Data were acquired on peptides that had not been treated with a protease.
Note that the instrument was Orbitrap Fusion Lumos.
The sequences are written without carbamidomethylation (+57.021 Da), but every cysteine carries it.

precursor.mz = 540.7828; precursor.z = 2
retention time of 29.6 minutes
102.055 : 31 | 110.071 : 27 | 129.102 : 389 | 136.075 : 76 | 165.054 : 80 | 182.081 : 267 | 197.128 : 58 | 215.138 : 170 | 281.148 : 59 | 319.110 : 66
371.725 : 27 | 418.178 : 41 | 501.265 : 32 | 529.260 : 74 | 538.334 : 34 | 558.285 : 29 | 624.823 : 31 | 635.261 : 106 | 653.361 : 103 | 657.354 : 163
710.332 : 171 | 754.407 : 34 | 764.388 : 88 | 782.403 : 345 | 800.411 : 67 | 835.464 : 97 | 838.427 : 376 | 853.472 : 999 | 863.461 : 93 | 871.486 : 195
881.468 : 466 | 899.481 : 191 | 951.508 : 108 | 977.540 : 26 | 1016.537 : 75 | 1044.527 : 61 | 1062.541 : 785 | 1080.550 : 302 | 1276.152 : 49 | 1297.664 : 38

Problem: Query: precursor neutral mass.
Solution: Using (m/z − 1.00728) × 2, the mass is 1079.551 Da.

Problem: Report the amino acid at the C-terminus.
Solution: Tyrosine (Y)

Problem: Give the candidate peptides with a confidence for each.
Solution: ELKGKDEVY
Confidence: 0.99

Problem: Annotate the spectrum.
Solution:
mz,ion
182.081,y1
281.148,y2
710.332,y6
838.427,y7
951.508,y8
800.411,b7
899.481,b8
538.334,b5-H2O
653.361,b6-H2O
782.403,b7-H2O
881.468,b8-H2O
102.055,a1
215.138,a2
871.486,a8
1080.550,prec
136.075,Imm-Y

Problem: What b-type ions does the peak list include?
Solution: b7 and b8.

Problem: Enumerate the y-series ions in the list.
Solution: y1, y2, y6, y7 and y8.

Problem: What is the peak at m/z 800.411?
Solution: What appears at m/z 800.411 is b7, namely the first 7 residues (ELKGKDE), charge 1+.

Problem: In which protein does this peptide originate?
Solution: Protein kinase C epsilon type (PRKCE, Q02156, Homo sapiens), residues 426 to 434.